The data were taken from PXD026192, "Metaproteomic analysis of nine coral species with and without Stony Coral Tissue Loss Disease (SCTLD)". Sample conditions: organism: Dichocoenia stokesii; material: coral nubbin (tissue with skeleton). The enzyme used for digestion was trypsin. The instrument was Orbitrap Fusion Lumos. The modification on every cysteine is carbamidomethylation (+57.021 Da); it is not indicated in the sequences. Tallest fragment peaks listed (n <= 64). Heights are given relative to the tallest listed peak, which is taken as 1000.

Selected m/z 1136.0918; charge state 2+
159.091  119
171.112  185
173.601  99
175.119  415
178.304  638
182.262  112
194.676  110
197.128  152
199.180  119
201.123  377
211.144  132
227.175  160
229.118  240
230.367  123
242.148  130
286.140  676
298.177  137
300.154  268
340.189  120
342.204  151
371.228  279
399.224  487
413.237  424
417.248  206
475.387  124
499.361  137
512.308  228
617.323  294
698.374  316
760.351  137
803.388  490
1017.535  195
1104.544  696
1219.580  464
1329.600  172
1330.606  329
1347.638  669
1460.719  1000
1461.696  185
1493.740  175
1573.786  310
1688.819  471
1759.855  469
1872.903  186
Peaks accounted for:
175.12 → y(1)
417.25 → y(3)
617.32 → y(5)
803.39 → y(7)
1104.54 → y(10)
1219.58 → y(11)
1347.64 → y(12)
1460.72 → y(13)
1688.82 → y(15)
1759.86 → y(16)
171.11 → b(2)
286.14 → b(3)
399.22 → b(4)
512.31 → b(5)
698.37 → b(7)
1330.61 → y(12)-NH3
371.23 → a(4)
199.18 → int(IL-CO)
201.12 → int(DI-CO)
227.18 → int(IL)
229.12 → int(DI)
242.15 → int(IQ)
300.15 → int(LAD)
342.20 → int(DIL)
413.24 → int(DILA)
Peptide call: AVDILADIIQN[Deamidated]STLGEAEIER [0.99]
Modifications: deamidation on N11
Formula: C97H163N25O37
Error: +2.1 ppm
Cleavages seen: 14 of 20
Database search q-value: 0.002
Observed mass: 2270.169 Da
Stretches of unproven order: A1-V2, S12-L14, G15-E16, A17-E18, I19-E20